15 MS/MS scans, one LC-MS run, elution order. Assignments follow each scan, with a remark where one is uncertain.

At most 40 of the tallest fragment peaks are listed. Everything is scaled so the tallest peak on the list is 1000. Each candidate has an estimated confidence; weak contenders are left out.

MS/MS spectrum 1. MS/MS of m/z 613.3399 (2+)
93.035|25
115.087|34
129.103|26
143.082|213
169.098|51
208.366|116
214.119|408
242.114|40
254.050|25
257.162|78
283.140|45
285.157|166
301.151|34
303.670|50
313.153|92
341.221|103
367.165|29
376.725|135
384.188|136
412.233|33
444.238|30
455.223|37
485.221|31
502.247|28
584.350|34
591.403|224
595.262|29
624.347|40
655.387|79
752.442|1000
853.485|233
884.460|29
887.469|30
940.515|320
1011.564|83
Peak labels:
  341.22 y3 +PPK
  584.35 y5 +SR
  655.39 y6 +A
  752.44 y7 +P
  376.73 y7(2+)
  853.49 y8 +T
  940.52 y9 +S
  1011.56 y10 +A
  143.08 b2 +AA
  214.12 b3 +A
  285.16 b4 +A
  884.46 b10
  129.10 y1-18
  455.22 b6-18
  115.09 a2
  257.16 a4
  169.10 int(PA)
  301.15 int(AAAS)
  412.23 int(PASR)
Best candidate: AAAASTPASRPPK via the M+1 peak
ID confidence: 0.99
Bond coverage: 8 of 12
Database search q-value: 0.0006

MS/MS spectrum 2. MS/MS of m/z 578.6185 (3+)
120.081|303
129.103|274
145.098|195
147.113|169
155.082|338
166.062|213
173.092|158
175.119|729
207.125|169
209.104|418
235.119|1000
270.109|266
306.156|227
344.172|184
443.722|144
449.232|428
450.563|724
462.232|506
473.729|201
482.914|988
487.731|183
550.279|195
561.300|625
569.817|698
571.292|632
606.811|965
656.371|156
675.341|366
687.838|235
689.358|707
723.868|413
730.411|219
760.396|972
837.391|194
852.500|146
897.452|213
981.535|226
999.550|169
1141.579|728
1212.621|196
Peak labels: -
Best candidate: no reliable match

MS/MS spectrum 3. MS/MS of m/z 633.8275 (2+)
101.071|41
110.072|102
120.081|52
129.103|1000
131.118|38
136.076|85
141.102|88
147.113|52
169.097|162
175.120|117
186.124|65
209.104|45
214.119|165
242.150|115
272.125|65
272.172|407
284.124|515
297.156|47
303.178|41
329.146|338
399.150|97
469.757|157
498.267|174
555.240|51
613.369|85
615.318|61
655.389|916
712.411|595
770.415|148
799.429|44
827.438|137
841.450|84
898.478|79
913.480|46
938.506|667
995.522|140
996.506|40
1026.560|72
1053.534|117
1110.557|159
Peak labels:
  712.41 y7
  827.44 y8 +D
  898.48 y9 +A
  995.52 y10 +P
  498.27 y10(2+)
  1110.56 y11 +D
  272.13 b3 +VGD
  555.24 b6 +PAD
  129.10 a2
  284.12 int(DPA)
  297.16 int(PAQ)
  399.15 int(DPAD)
  101.07 Q immonium
Best candidate: VGDPADPAQVARA
ID confidence: 0.90
Bond coverage: 5 of 12
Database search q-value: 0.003

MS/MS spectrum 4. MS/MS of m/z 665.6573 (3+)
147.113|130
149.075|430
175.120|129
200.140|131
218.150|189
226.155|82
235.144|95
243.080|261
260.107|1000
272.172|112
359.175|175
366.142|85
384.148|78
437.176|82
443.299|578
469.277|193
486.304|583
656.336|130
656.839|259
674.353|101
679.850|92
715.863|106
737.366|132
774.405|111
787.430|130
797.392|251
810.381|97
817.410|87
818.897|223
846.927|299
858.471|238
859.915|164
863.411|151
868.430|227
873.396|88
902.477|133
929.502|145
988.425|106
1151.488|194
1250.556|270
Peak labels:
  147.11 y1 +K
  218.15 y2 +A
  486.30 y4 +PK(+43.01)
  817.41 y7 +DTD
  679.85 y12(2+)
  737.37 y13(2+) +D
  818.90 y14(2+) +Y
  868.43 y15(2+) +V
  260.11 b2 +MQ
  359.18 b3 +V
  200.14 y2-18
  469.28 y4-17
  235.14 y4-17(2+)
  810.38 y14-17(2+)
  859.92 y15-17(2+)
  243.08 b2-17
Best candidate: MQVYDGENLKDTDPK(+43.01)AK
ID confidence: 0.75
Next best: MQVYDGENLK(+43.01)DTDPKAK 0.10
These differ only in where the modification sits.

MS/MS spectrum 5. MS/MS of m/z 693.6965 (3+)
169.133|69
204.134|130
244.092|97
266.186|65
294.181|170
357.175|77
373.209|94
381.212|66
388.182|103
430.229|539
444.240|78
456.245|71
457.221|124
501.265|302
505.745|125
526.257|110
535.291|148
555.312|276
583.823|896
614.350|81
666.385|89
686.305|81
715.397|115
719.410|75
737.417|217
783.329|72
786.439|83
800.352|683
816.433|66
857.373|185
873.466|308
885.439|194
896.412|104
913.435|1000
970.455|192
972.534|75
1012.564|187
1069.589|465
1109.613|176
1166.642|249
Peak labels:
  873.47 y6
  972.53 y7 +V
  1069.59 y8 +P
  535.29 y8(2+)
  505.75 b10(2+)
Best candidate: ADAGDDRPVLPVRAWLD(+57.02)R
ID confidence: 0.10
Next best: (+57.02)-ADAGDDRPVLPVRAWLDR 0.10; HRGLERLEAC(+57.02)AATLGATPR 0.05

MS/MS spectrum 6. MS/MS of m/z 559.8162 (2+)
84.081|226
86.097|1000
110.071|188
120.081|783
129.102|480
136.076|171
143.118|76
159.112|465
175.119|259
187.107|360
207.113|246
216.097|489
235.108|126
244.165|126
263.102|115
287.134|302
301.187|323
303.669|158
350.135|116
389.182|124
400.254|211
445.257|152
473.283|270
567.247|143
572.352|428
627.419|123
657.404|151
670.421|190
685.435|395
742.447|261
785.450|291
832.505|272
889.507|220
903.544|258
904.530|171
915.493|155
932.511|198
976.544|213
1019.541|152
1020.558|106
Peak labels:
  244.17 y2 +PK
  301.19 y3 +G
  400.25 y4 +V
  670.42 y6 +VK(+43.01)
  785.45 y7 +D
  932.51 y8 +F
  1019.54 y9 +S
  187.11 b2 +VS
  129.10 y1-18
  915.49 y8-17
  159.11 a2
  350.14 int(SFD)
  84.08 K-17 immonium
  120.08 F immonium
Best candidate: VSFDVK(+43.01)VGPK
ID confidence: 0.90
Bond coverage: 7 of 9
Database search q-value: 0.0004

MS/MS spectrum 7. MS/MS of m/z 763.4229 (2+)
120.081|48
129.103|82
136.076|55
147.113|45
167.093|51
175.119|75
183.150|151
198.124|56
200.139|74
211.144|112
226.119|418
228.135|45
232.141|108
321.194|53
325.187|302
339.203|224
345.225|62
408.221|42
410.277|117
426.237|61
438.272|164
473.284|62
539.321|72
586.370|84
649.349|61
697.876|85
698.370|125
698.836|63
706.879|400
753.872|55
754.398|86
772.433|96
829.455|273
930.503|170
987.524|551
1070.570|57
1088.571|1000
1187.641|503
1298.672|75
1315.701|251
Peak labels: -
Best candidate: none found

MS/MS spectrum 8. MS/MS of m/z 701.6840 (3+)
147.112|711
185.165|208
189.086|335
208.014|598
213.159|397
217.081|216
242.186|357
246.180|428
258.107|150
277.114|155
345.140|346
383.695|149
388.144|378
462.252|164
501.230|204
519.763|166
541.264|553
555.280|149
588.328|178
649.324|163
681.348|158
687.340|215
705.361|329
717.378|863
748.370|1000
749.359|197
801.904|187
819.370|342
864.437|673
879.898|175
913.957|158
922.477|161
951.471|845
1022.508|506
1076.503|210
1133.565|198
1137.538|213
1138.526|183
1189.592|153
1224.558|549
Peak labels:
  147.11 y1 +K
  246.18 y2 +V
  588.33 y5 +QDV
  717.38 y6 +E
  864.44 y7 +F
  951.47 y8 +S
  1022.51 y9 +A
  1137.54 y10 +D
  1224.56 y11 +S
  801.90 y14(2+) +KHI
  922.48 y16(2+) +QI
  388.14 b3 +(+43.01)-SEQ
  501.23 b4 +I
  383.70 b6(2+) +KH
  541.26 b9(2+) +ISD
  879.90 b15(2+)
  913.96 y16-17(2+)
  748.37 b6-18
  749.36 b6-17
  242.19 int(IK)
  258.11 int(EQ)
Best candidate: (+43.01)-SEQIKHISDASFEQDVVK
ID confidence: 0.75

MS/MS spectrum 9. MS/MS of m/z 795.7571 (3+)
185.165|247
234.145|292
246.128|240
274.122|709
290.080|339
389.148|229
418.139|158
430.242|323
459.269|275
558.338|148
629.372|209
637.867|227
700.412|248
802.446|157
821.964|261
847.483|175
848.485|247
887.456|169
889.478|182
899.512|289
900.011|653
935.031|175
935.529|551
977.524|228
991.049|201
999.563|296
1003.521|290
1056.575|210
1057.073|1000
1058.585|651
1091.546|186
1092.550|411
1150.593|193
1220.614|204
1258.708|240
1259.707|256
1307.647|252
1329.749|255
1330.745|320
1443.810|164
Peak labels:
  234.15 y2 +SK
  1058.59 y9
  1258.71 y11 +SI
  1329.75 y12 +A
  899.51 y17(2+)
  935.03 y18(2+) +A
  1056.58 y20(2+) +DQ
  274.12 b2 +(+43.01)-VM
  389.15 b3 +D
  246.13 a2
  1259.71 y11 isotope
  1330.75 y12 isotope
Best candidate: (+43.01)-VMDQAGVQALASIPSREELLSK
ID confidence: 0.30

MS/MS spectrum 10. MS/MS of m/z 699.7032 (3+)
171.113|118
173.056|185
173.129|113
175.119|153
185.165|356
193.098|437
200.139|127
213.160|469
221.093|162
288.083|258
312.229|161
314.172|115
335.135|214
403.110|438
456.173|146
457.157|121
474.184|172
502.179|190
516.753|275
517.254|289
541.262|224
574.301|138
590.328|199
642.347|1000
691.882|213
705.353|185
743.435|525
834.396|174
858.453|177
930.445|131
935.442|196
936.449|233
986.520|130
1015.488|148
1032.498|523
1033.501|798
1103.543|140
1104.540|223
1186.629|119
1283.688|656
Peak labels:
  743.44 y6
  858.45 y7 +D
  986.52 y8 +Q
  1186.63 y10 +SL
  1283.69 y11 +P
  642.35 y11(2+)
  691.88 y12(2+) +V
  173.06 b2 +DG
  288.08 b3 +D
  403.11 b4 +D
  502.18 b5 +V
  474.18 a5
  312.23 int(VVI)
  314.17 int(DVV)
  541.26 int(PSLQD)
Best candidate: DGDDVVIVPSLQDPEELKK via the M+1 peak
ID confidence: 0.99
Bond coverage: 10 of 18
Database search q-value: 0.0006

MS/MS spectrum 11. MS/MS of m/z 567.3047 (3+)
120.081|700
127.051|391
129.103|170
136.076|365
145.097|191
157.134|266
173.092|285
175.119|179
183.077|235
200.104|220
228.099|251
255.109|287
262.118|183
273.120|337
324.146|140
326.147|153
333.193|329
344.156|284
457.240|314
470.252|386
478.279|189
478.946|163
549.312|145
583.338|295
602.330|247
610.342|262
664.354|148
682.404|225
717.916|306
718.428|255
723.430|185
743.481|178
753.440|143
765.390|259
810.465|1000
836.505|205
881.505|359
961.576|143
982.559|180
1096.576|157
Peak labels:
  333.19 y2 +WK
  470.25 y3 +H
  583.34 y4 +L
  682.40 y5 +V
  753.44 y6 +A
  810.47 y7 +G
  881.51 y8 +A
  982.56 y9 +T
  1096.58 y10 +N
  273.12 b2 +(+57.02)-NT
  344.16 b3 +A
  457.24 b4 +I
  129.10 y1-18
  255.11 b2-18
  326.15 b3-18
  145.10 int(TA-28)
  173.09 int(TA)
  200.10 int(AGA)
  262.12 int(FN)
  324.15 int(HW)
  120.08 F immonium
Best candidate: (+57.02)-NTAIFNTAGAVLHWK
ID confidence: 0.70

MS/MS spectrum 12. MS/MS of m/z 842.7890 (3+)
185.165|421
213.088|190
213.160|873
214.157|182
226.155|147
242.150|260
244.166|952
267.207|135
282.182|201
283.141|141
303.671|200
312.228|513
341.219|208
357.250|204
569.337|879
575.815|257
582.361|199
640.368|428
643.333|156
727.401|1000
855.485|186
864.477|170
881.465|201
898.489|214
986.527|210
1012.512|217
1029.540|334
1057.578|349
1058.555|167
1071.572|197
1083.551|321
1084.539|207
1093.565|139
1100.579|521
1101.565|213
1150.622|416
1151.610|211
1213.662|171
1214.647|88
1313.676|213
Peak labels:
  244.17 y2 +PK
  357.25 y3 +L
  640.37 y6 +APD
  727.40 y7 +S
  1029.54 y9 +MK(+43.01)
  1100.58 y10 +A
  1213.66 y11 +I
  213.16 b2 +VL
  312.23 b3 +V
  582.36 b6 +VGN
  1150.62 b12
  1313.68 b13 +Y
  226.16 y2-18
  881.47 y8-17
  1012.51 y9-17
  1083.55 y10-17
  185.17 a2
  213.09 int(PD)
  283.14 int(NPA)
Best candidate: VLVVGNPANTNAYIAMK(+43.01)SAPDLPK
ID confidence: 0.90
Bond coverage: 11 of 23
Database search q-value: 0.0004

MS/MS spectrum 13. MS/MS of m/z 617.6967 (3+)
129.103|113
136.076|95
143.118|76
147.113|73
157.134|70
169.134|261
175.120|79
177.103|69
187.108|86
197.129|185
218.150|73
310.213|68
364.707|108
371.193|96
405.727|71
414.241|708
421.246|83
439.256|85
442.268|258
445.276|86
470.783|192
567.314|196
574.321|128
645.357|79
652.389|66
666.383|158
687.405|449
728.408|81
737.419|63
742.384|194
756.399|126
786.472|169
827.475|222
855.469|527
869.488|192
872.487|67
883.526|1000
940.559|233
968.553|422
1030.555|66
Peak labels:
  147.11 y1 +K
  218.15 y2 +A
  445.28 y4 +QV
  574.32 y5 +E
  687.41 y6 +L
  786.47 y7 +V
  883.53 y8 +P
  442.27 y8(2+)
  187.11 b2 +VS
  742.38 b6
  855.47 b7 +L
  968.55 b8 +L
  129.10 y1-18
  827.48 a7
  940.56 a8
  169.13 int(PV-28)
  197.13 int(PV)
  310.21 int(LPV)
  371.19 int(LEQ)
  439.26 int(PVLE)
  567.31 int(PVLEQ)
  666.38 int(PVLEQV)
Best candidate: VSNIRD(+57.02)LLPVLEQVAK
ID confidence: 0.60
Next best: (+57.02)-VSNIRDLLPVLEQVAK 0.10
These differ only in where the modification sits.

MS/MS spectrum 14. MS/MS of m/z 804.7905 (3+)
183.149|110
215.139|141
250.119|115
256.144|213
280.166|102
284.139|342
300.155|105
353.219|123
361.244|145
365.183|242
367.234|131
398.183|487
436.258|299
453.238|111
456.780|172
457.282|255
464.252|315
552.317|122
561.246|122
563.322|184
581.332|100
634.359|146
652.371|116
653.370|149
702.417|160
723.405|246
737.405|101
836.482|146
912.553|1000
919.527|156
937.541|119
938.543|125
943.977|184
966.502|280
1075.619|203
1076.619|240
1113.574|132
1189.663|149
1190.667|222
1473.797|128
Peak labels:
  361.24 y3 +TLK
  702.42 y6 +NQV
  912.55 y8 +PL
  456.78 y8(2+)
  1075.62 y9 +Y
  1189.66 y10 +N
  581.33 b6
  652.37 b7 +A
  723.41 b8 +A
  836.48 b9 +I
  937.54 b10 +T
  365.18 b4-18
  464.25 b5-18
  563.32 b6-18
  634.36 b7-18
  919.53 b10-18
  215.14 int(IT)
  256.14 int(PW-28)
  284.14 int(PW)
  353.22 int(PVGV)
  398.18 int(PWN)
  552.32 int(PLNQV)
  561.25 int(PWNY)
  457.28 y8(2+) isotope
  653.37 b7 isotope
  938.54 b10 isotope
  1076.62 y9 isotope
  1190.67 y10 isotope
Best candidate: EPVGVVAAITPWNYPLNQVTLK via the M+3 peak
ID confidence: 0.85
Bond coverage: 10 of 21
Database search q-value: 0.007

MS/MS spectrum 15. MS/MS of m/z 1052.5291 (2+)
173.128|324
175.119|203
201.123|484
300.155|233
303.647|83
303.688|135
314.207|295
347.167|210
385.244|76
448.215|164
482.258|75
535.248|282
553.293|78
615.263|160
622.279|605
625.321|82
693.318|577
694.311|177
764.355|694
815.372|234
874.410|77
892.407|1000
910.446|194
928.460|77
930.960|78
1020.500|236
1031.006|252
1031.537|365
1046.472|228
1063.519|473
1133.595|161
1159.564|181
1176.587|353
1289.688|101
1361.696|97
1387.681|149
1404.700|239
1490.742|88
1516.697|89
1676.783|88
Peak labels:
  175.12 y1 +R
  347.17 y3 +GD
  448.22 y4 +T
  535.25 y5 +S
  622.28 y6 +S
  693.32 y7 +A
  764.36 y8 +A
  892.41 y9 +Q
  1063.52 y10 +K(+43.01)
  1176.59 y11 +L
  1289.69 y12 +L
  1404.70 y13 +D
  201.12 b2 +TV
  314.21 b3 +L
  385.24 b4 +A
  815.37 b8
  928.46 b9 +L
  874.41 y9-18
  1046.47 y10-17
  1159.56 y11-17
  1387.68 y13-17
  482.26 b5-18
  553.29 b6-18
  910.45 b9-18
  173.13 a2
  300.16 int(LAD)
Best candidate: TVLADAEDLLK(+43.01)QAASSTGDR
ID confidence: 0.90
Bond coverage: 15 of 19
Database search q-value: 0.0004

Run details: The analysed material came from Burkholderia sp. H5.7(2011). Cell pellets lysed in SDS buffer with freeze-thaw and bead beating; SDS-PAGE lanes cut into four sections, in-gel trypsin digestion; nanoLC C18 60 min gradient, Q Exactive HF data-dependent MS/MS; three technical replicates. Sample conditions: strain: SRS-46; genome: SAMN08567954; material: cells; treatment: untreated (no uranium); dose: 0 µM uranium; time: 1 day; medium: 4 M medium with 0.04% yeast extract. Digestion protease: trypsin.